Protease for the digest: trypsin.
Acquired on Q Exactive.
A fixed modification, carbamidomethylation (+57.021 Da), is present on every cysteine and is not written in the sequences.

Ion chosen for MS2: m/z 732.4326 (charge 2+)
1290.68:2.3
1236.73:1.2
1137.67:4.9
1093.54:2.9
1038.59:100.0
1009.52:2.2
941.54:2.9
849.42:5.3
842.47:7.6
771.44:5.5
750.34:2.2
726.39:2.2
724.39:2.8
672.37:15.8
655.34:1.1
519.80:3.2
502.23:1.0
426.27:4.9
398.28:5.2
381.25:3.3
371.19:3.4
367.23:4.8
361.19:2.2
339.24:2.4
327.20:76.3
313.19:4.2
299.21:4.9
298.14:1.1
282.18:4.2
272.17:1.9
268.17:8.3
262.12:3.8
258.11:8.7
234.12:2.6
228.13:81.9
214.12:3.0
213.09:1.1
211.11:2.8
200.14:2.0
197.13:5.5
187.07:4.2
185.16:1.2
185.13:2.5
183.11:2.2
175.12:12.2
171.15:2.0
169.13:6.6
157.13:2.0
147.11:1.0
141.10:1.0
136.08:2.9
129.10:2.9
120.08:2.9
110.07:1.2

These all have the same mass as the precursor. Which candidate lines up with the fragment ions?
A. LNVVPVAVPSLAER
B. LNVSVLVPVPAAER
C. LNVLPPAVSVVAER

Answer: A (LNVVPVAVPSLAER). How many b and y ions match? 12 for A, 5 for B and 5 for C.

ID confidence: 0.99
Interpreted peaks: 157.13 -> internal-LA-CO, 169.13 -> internal-VP-CO, 175.12 -> y1, 185.13 -> internal-LA, 197.13 -> internal-VP, 200.14 -> a2, 211.11 -> b2-NH3, 214.12 -> internal-NV, 228.13 -> b2, 268.17 -> internal-PVA, 299.21 -> a3, 313.19 -> internal-NVV, 327.20 -> b3, 367.23 -> internal-VPVA, 398.28 -> a4, 426.27 -> b4, 519.80 -> y10 2+, 655.34 -> y6-NH3, 672.37 -> y6, 771.44 -> y7, 842.47 -> y8, 941.54 -> y9, 1038.59 -> y10, 1137.67 -> y11, 1236.73 -> y12